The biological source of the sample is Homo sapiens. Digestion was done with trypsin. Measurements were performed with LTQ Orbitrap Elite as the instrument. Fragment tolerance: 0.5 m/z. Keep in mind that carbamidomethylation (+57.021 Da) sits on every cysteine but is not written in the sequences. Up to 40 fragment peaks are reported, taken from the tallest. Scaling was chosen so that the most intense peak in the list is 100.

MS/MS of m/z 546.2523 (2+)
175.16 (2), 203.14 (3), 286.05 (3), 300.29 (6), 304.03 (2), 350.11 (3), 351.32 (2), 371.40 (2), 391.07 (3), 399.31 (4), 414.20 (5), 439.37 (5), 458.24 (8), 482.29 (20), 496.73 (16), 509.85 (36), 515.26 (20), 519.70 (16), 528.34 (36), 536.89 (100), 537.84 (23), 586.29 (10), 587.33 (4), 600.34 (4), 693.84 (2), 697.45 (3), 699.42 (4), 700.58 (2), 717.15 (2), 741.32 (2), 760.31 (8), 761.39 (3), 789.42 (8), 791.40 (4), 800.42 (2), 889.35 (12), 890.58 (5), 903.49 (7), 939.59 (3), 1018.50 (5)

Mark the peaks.
y3 +TFK[+4.0251] (399.31), y5 +SN (600.34), y6 +C (760.31), y7 +E (889.35), b2 +TT (203.14), a2 (175.16), a3 (304.03), precursor-H2O^2 (536.89), y6 iso1 (761.39)

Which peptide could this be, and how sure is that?
TTECSNTFK[+4.0251]
ID confidence: 95%

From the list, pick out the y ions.
y3, y5, y6 and y7.

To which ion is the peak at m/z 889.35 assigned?
The signal at m/z 889.35 corresponds to y7, namely the last 7 residues (ECSNTFK), charge 1+.